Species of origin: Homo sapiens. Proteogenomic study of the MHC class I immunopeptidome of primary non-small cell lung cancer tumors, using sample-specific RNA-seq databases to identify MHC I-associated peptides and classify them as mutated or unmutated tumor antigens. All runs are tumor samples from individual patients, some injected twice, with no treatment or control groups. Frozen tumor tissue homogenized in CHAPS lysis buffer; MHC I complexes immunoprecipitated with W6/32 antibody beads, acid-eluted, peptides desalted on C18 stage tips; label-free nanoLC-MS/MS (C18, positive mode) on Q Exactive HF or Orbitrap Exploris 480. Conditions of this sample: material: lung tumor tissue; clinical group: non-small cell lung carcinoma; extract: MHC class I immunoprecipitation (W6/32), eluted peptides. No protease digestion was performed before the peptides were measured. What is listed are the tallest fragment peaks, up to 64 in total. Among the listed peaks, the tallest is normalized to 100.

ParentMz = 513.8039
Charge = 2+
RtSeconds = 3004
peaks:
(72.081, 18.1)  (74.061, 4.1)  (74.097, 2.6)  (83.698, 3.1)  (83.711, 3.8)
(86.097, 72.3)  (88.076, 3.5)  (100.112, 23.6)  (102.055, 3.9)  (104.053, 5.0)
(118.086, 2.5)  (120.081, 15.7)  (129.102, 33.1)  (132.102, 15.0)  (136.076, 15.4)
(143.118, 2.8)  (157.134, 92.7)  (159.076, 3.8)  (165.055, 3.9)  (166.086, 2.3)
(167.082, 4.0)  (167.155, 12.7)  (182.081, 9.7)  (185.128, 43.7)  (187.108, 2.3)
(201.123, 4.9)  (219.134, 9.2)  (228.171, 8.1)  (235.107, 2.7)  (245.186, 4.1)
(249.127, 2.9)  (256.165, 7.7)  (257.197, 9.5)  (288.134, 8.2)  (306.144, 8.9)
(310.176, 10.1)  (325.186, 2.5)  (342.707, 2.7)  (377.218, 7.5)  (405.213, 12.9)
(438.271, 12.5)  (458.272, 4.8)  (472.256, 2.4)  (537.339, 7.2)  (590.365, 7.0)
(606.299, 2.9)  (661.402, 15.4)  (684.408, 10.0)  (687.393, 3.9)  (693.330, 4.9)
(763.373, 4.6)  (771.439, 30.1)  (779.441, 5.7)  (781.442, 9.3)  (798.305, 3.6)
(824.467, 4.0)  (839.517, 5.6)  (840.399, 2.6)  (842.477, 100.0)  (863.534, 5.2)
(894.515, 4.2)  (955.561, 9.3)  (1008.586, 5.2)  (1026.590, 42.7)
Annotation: 72.08 -> imm. V, 86.10 -> imm. L/I, 120.08 -> imm. F, 136.08 -> imm. Y, 157.13 -> a2, 159.08 -> AS internal, 182.08 -> y1, 185.13 -> b2, 228.17 -> a3, 235.11 -> SF internal, 256.17 -> b3, 257.20 -> KK internal, 288.13 -> ASF-H2O internal, 306.14 -> ASF internal, 310.18 -> y2, 325.19 -> b4-H2O, 342.71 -> y5²⁺, 377.22 -> y6-H2O²⁺, 405.21 -> ASFV internal, 438.27 -> y3, 472.26 -> b5-H2O, 537.34 -> y4, 684.41 -> y5, 771.44 -> y6, 824.47 -> y7-H2O, 842.48 -> y7, 955.56 -> y8
Proposed peptide: AIASFVKKY
ID confidence: very strong
Share of listed intensity explained: 66% | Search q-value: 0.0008 | Observed mass: 1025.593 Da | Residues the ladder does not order: none